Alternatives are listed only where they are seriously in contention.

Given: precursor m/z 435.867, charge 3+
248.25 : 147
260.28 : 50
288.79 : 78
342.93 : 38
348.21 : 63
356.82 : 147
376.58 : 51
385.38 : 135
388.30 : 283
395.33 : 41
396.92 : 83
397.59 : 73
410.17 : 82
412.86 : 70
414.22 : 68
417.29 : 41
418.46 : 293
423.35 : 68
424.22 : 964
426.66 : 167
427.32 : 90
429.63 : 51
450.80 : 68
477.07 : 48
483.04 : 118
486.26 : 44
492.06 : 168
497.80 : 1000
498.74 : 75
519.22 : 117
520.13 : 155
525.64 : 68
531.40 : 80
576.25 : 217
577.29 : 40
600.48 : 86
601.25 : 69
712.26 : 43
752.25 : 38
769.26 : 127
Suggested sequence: EDNKDQGMNVR, confident
Formula: C50H84N18O21S
Theoretical neutral mass: 1304.5779 Da
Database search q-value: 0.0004
Residues the ladder does not order: E1-D2, N3-K4, D5-Q6, N9-R11
Fragment ions:
| m/z | ion |
|---|---|
| 260.28 | y4^2+ |
| 288.79 | y5^2+ |
| 356.82 | b6-18^2+ |
| 385.38 | b7-18^2+ |
| 388.30 | y3 |
| 410.17 | y7^2+ |
| 519.22 | y4 |
| 531.40 | y9^2+ |
| 576.25 | y5 |
| 577.29 | y5 13C |
| 712.26 | b6-18 |
| 769.26 | b7-18 |

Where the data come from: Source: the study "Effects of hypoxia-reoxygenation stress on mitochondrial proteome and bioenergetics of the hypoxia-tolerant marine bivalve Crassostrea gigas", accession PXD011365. This one is from Magallana gigas. Sample details: material: gill mitochondria; extract: phosphoprotein-enriched mitochondrial proteins. The enzyme used for digestion was trypsin. Fragment tolerance: 0.5 m/z.